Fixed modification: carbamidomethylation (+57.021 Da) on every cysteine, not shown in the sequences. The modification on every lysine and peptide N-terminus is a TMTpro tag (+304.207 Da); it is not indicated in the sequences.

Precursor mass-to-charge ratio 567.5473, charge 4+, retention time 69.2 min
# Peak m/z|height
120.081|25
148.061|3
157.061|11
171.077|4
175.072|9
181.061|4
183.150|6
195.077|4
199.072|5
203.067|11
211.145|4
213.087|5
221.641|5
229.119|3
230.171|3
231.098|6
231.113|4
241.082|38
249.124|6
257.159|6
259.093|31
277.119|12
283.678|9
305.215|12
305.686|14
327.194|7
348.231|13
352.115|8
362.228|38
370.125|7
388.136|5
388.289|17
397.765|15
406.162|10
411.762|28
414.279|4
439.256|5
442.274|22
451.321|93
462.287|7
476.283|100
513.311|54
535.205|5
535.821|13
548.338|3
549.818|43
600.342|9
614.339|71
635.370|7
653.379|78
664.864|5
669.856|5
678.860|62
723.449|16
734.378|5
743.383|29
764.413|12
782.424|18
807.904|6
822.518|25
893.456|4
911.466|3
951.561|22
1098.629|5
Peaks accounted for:
immonium F: 120.081
int(SD-CO): 175.072
int(PL-CO): 183.150
int(SD): 203.067
int(PL): 211.145
b1^2+: 221.641
int(VE): 229.119
int(EE-CO): 231.098
int(EE-H2O): 241.082
int(EF-CO): 249.124
b2^2+: 257.159
int(EE): 259.093
int(EF): 277.119
y2^2+: 283.678
tag ion: 305.215
b3^2+: 305.686
y3^2+: 327.194
b4^2+: 362.228
int(EEE-H2O): 370.125
int(EEE): 388.136
int(EFE): 406.162
b5^2+: 411.762
a1: 414.279
int(PLVE): 439.256
b1: 442.274
y1: 451.321
b6^2+: 476.283
b2: 513.311
int(EFEE): 535.205
y2-H2O: 548.338
b7^2+: 549.818
b8^2+: 614.339
y3-H2O: 635.370
y3: 653.379
b9-H2O^2+: 669.856
b9^2+: 678.860
b4: 723.449
b10-H2O^2+: 734.378
b10^2+: 743.383
y4-H2O: 764.413
y4: 782.424
b11^2+: 807.904
b5: 822.518
y5-H2O: 893.456
y5: 911.466
b6: 951.561
b7: 1098.629
Proposed peptide: HAPLVEFEEEESDK [firm, 99%]
Mods: only the fixed ones
Elemental formula: C88[13C]14H157N19[15N]4O34
Protein match: Methylcrotonoyl-CoA carboxylase subunit alpha, mitochondrial (Mccc1, Q99MR8)
Protein's organism: Mus musculus

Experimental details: The sample comes from Mus musculus. The sample: extract: streptavidin-enriched biotinylated proteins; fraction: fraction 2. Proteins were subjected to digestion with trypsin. Precursors were fragmented using HCD.